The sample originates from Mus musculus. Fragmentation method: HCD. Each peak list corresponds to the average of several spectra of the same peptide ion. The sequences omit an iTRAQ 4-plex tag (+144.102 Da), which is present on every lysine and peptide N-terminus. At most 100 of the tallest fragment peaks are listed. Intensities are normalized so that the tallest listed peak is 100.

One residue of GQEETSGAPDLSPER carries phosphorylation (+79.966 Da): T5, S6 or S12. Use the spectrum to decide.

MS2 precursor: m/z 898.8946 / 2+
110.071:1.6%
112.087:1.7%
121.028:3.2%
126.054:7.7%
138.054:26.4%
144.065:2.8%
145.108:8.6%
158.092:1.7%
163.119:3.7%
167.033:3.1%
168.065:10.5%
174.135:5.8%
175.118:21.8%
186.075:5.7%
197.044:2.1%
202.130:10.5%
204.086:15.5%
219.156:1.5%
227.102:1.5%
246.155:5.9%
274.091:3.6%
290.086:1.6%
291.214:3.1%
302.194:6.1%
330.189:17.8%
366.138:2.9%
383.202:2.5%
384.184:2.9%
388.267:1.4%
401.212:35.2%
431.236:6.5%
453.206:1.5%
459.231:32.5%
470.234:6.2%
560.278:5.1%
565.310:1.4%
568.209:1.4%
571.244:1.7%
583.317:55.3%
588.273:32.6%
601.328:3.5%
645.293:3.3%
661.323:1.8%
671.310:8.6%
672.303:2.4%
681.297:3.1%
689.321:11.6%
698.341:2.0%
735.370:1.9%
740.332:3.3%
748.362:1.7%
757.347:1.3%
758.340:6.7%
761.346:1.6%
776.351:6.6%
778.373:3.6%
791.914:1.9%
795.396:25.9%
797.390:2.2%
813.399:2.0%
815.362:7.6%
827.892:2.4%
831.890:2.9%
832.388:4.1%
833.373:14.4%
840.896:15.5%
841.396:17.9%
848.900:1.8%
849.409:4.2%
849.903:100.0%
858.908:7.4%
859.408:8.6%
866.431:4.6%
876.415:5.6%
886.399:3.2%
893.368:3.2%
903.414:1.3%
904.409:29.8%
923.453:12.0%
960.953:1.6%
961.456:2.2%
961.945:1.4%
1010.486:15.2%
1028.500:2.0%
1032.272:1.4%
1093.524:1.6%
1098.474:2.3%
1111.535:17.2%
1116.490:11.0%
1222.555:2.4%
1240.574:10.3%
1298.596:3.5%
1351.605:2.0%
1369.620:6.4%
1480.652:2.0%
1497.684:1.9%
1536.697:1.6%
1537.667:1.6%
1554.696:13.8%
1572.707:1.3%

site: S12 | peptide: GQEETSGAPDLS[Phospho]PER. Placement on S12 fits b7 at 833.373, b8 at 904.409 and b10 at 1116.490; placement on S6 does not. It is S12, and not T5, that fits b5 at 689.321, b7 at 833.373 and b8 at 904.409.

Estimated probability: 0.99
Assignments: 112.087 = Imm-R-NH3, 145.108 = intact tag, 158.092 = y1-NH3, 174.135 = a1, 175.118 = y1, 202.130 = b1, 227.102 = int(PE), 302.194 = a2, 330.189 = b2, 383.202 = y3-H2O, 384.184 = y3-NH3, 401.212 = y3, 431.236 = a3, 459.231 = b3, 470.234 = y4-H3PO4, 560.278 = a4, 568.209 = y4, 571.244 = b4-NH3, 583.317 = y5-H3PO4, 588.273 = b4, 661.323 = a5, 671.310 = b5-H2O, 672.303 = b5-H2O 13C, 681.297 = y5, 689.321 = b5, 698.341 = y6-H3PO4, 748.362 = a6, 758.340 = b6-H2O, 776.351 = b6, 795.396 = y7-H3PO4, 815.362 = b7-H2O, 833.373 = b7, 849.903 = prec-H3PO4^2, 866.431 = y8-H3PO4, 876.415 = a8, 886.399 = b8-H2O, 893.368 = y7, 904.409 = b8, 923.453 = y9-H3PO4, 1010.486 = y10-H3PO4, 1098.474 = b10-H2O, 1111.535 = y11-H3PO4, 1116.490 = b10, 1240.574 = y12-H3PO4, 1298.596 = b12-H3PO4, 1369.620 = y13-H3PO4, 1497.684 = y14-H3PO4